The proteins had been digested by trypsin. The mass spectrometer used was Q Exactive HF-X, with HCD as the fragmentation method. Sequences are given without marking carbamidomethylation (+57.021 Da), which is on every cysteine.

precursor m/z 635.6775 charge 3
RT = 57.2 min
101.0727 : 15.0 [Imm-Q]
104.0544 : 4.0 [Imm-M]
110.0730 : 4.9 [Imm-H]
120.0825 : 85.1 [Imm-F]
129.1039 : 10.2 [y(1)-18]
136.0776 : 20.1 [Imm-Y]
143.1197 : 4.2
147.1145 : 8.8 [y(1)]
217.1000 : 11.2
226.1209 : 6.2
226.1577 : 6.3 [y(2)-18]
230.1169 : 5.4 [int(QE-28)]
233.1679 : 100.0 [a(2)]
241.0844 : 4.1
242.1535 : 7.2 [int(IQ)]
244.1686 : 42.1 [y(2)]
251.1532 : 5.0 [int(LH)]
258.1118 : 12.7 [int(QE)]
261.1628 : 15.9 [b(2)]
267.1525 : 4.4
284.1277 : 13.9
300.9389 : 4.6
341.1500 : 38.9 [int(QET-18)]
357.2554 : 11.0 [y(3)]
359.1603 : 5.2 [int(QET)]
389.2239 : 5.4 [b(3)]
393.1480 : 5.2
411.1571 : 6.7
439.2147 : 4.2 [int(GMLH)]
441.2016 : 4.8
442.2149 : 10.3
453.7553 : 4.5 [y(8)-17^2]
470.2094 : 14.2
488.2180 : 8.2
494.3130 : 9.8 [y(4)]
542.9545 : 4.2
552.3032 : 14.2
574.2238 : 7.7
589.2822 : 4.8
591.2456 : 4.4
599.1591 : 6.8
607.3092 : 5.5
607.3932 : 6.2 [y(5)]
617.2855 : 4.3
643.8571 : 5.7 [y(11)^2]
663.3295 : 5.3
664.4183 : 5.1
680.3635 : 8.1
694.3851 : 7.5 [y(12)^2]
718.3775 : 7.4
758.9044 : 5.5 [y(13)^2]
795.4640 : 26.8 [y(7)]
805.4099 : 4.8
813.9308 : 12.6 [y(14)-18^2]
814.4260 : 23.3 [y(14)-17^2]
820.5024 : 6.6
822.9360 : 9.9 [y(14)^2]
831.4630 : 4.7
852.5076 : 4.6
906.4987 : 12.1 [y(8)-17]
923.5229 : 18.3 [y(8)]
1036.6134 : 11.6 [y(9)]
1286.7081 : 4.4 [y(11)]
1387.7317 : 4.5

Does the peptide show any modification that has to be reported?
None to report.

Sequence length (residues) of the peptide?
It has 16 residues.

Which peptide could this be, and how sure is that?
#1 FIQETSYLQGMLHLPK 99%

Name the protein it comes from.
Class I SAM-dependent methyltransferase (RAK27_16390, A0AAW9JX71, Carnobacterium maltaromaticum), residues 263 to 278.

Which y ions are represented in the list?
y1, y2, y3, y4, y5, y7, y8, y9, y11, y12, y13 and y14.

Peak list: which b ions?
b2 and b3.

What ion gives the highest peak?
The signal at m/z 233.1679 is annotated a(2): the first 2 residues (FI), charge 1+, minus CO.